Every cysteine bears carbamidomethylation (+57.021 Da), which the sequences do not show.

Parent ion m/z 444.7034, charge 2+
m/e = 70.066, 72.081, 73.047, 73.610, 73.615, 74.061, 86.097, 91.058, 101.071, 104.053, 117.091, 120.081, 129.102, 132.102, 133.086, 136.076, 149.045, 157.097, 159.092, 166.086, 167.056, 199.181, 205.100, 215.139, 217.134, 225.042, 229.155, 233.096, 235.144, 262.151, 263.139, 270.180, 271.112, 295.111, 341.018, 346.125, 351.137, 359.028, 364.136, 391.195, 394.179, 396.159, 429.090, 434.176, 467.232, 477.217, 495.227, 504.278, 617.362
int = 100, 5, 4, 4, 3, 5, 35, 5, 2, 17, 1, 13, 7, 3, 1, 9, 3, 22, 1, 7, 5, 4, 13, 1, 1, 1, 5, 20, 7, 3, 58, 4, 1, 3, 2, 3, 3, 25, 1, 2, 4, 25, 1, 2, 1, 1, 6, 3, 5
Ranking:
1. TMYVMPF (prob. 0.95)
Modifications: none
Precursor mass error: +0.1 ppm
Backbone bonds with an ion: 5 of 6
Residues whose order the peaks leave open: T1-M2
Interpreted peaks: 70.066 [imm. P] | 263.139 [y2] | 396.159 [b3] | 233.096 [b2] | 104.053 [imm. M] | 120.081 [imm. F] | 205.100 [a2] | 136.076 [imm. Y] | 166.086 [y1] | 495.227 [b4] | 74.061 [a1] | 72.081 [imm. V] | 394.179 [y3] | 295.111 [internal-MY] | 467.232 [a4] | 477.217 [b4-H2O]

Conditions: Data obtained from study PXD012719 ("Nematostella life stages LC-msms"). Biological source: Nematostella vectensis. Proteins were subjected to digestion with trypsin. Instrument: Q Exactive (fragmentation by HCD).